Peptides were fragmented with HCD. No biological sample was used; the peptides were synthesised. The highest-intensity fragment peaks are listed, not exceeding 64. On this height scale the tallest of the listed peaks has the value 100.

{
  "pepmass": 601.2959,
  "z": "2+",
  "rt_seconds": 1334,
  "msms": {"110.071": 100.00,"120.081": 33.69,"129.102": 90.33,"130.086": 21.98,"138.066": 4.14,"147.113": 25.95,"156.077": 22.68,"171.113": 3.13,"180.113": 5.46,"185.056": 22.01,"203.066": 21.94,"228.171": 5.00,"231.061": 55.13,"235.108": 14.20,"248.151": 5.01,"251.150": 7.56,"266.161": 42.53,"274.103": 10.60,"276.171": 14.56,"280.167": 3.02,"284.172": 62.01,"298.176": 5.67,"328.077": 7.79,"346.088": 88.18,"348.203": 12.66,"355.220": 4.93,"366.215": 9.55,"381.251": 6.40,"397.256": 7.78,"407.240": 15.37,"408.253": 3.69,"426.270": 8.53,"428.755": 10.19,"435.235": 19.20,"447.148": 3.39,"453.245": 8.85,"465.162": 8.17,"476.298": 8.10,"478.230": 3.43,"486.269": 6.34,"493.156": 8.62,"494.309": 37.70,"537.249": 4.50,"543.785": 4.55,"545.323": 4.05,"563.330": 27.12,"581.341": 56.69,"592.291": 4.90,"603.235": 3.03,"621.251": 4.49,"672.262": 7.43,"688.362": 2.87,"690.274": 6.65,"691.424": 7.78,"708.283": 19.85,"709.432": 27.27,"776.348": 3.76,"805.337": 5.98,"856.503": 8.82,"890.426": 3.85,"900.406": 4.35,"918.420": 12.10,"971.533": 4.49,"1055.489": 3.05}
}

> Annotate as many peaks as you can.
147.11 [y1] | 284.17 [y2] | 397.26 [y3] | 494.31 [y4] | 581.34 [y5] | 709.43 [y6] | 355.22 [y6^2+] | 856.50 [y7] | 428.76 [y7^2+] | 971.53 [y8] | 486.27 [y8^2+] | 543.79 [y9^2+] | 231.06 [b2] | 346.09 [b3] | 493.16 [b4] | 621.25 [b5] | 708.28 [b6] | 805.34 [b7] | 918.42 [b8] | 1055.49 [b9] | 129.10 [y1-H2O] | 130.09 [y1-NH3] | 266.16 [y2-H2O] | 476.30 [y4-H2O] | 563.33 [y5-H2O] | 691.42 [y6-H2O] | 328.08 [b3-H2O] | 603.24 [b5-H2O] | 690.27 [b6-H2O] | 900.41 [b8-H2O] | 203.07 [a2] | 465.16 [a4] | 890.43 [a8] | 592.29 [precursor-H2O^2+] | 251.15 [internal LH] | 276.17 [internal FK] | 280.17 [internal SPL-H2O] | 298.18 [internal SPL] | 348.20 [internal PLH] | 426.27 [internal KSPL] | 435.24 [internal SPLH] | 478.23 [internal DFKS] | 110.07 [Imm-H] | 120.08 [Imm-F]

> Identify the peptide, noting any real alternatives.
DDDFKSPLHK - 99%